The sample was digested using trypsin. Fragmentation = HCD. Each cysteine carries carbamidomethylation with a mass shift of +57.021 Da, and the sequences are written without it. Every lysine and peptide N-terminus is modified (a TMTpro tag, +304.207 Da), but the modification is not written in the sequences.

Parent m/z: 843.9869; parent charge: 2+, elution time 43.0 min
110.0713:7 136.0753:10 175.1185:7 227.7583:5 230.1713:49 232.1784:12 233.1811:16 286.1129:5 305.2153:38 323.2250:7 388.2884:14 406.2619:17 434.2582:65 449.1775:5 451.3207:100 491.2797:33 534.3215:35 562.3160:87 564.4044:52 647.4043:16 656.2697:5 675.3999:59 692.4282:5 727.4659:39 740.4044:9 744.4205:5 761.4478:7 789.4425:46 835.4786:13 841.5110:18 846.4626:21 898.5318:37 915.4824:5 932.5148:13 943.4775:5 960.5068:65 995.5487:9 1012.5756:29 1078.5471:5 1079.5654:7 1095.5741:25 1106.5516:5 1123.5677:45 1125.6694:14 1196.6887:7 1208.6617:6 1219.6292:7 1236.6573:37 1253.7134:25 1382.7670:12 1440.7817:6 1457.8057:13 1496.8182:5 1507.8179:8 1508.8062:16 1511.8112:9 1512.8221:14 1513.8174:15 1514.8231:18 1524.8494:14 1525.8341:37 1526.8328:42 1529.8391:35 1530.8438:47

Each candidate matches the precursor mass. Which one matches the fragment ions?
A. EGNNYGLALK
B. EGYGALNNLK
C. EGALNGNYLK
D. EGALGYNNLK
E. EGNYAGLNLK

EGALNGNYLK, choice C. Matched b and y fragment ions: 8 for A, 8 for B, 18 for C, 12 for D and 8 for E.

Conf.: secure, 99%
Assignments: immonium Y = 136.0753; int NGN = 286.1129; whole tag = 305.2153; a1 = 406.2619; b1 = 434.2582; int NGNY = 449.1775; y1 = 451.3207; b2 = 491.2797; a3 = 534.3215; b3 = 562.3160; y2 = 564.4044; a4 = 647.4043; b4 = 675.3999; y3 = 727.4659; a5 = 761.4478; b5 = 789.4425; parent-NH3²⁺ = 835.4786; y4 = 841.5110; b6 = 846.4626; y5 = 898.5318; a7 = 932.5148; b7-NH3 = 943.4775; b7 = 960.5068; y6-NH3 = 995.5487; y6 = 1012.5756; a8 = 1095.5741; b8-NH3 = 1106.5516; b8 = 1123.5677; y7 = 1125.6694; y8 = 1196.6887; a9 = 1208.6617; b9-NH3 = 1219.6292; b9 = 1236.6573; y9 = 1253.7134